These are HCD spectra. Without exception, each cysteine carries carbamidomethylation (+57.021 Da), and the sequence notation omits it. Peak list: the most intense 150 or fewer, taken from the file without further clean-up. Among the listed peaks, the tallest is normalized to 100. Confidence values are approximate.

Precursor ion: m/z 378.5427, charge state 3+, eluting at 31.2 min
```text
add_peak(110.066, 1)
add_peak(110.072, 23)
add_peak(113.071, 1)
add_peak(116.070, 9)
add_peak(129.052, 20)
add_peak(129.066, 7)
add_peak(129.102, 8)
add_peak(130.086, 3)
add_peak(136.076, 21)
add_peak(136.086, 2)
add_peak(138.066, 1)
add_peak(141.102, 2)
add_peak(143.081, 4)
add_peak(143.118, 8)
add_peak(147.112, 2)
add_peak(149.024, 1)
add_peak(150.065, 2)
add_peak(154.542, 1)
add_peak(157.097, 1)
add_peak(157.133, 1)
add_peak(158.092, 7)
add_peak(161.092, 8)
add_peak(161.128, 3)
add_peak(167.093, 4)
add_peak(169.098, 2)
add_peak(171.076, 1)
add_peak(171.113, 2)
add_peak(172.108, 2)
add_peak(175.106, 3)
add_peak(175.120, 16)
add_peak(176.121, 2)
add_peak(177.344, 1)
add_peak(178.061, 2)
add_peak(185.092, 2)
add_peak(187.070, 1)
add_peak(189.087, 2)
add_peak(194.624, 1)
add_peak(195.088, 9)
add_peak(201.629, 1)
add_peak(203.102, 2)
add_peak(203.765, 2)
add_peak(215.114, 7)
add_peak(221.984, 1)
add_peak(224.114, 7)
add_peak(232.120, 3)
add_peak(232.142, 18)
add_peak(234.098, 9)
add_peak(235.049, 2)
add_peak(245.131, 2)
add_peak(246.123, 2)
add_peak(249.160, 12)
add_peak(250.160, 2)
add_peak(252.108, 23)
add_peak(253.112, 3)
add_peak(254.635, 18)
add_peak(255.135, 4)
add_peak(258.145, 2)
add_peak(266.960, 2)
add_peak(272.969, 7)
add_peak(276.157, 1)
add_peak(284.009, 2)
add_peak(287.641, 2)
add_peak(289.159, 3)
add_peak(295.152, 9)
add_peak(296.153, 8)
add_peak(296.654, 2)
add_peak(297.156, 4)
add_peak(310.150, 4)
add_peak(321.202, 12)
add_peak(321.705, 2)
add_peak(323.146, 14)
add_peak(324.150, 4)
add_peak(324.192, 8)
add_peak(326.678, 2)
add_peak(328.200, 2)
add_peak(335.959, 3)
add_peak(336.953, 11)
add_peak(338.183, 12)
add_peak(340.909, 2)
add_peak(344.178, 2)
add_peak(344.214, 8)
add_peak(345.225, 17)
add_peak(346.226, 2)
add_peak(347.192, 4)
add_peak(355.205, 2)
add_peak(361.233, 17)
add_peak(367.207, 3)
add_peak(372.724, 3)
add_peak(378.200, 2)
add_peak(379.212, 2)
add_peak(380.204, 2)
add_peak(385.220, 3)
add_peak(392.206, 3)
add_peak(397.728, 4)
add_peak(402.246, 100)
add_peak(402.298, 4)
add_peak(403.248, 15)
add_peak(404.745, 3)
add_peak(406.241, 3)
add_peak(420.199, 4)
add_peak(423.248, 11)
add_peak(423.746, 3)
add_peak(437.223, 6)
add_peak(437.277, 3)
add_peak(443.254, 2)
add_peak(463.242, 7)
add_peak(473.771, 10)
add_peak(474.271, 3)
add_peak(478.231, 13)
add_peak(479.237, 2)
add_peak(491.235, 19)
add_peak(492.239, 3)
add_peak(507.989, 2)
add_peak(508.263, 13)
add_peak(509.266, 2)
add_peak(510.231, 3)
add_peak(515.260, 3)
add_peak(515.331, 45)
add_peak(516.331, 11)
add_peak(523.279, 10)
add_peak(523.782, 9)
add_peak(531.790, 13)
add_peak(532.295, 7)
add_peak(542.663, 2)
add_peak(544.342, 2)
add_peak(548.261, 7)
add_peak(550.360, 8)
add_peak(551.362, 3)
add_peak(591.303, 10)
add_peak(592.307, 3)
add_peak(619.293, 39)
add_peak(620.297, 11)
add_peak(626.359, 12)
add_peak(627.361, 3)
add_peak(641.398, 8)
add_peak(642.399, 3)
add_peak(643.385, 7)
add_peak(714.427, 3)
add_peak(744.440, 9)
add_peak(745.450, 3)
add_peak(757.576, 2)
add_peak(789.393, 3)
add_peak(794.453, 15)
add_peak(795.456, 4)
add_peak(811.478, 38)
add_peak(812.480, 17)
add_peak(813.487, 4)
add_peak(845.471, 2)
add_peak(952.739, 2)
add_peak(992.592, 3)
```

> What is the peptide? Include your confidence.
AGGHPAQLGLGR
Conf.: 99%

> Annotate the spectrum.
110.072 immonium H, 129.066 b2, 141.102 internal PA-CO, 143.118 internal LG-CO, 158.092 a3, 167.093 internal GH-CO, 169.098 internal PA, 171.113 internal LG, 175.120 y1, 176.121 y1 isotope, 195.088 internal GH, 201.629 y4++, 215.114 y2-NH3, 232.142 y2, 246.123 b6++, 252.108 internal GGH, 253.112 internal GGH isotope, 295.152 a4, 297.156 internal PAQ, 310.150 b7++, 323.146 b4, 324.150 b4 isotope, 328.200 y3-NH3, 345.225 y3, 346.226 y3 isotope, 385.220 y4-NH3, 392.206 a5, 397.728 y8-NH3++, 402.246 y4, 403.248 y4 isotope, 406.241 y8++, 420.199 b5, 463.242 a6, 491.235 b6, 492.239 b6 isotope, 515.331 y5, 516.331 y5 isotope, 523.279 y11-NH3++, 523.782 y11-NH3++ isotope, 531.790 y11++, 532.295 y11++ isotope, 591.303 a7, 592.307 a7 isotope, 619.293 b7, 620.297 b7 isotope, 626.359 y6-NH3, 627.361 y6-NH3 isotope, 643.385 y6, 714.427 y7, 789.393 b9, 794.453 y8-NH3, 795.456 y8-NH3 isotope, 811.478 y8, 812.480 y8 isotope, 813.487 y8 2nd isotope

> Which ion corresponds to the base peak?
The annotation at m/z 402.246 is y4, which stands for the last 4 residues (GLGR), charge 1+.

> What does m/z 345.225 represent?
Peak at m/z 345.225, assigned y3: the last 3 residues (LGR), charge 1+.

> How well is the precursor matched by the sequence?
Since the calculated m/z is 378.5440, the error works out to -3.4 ppm.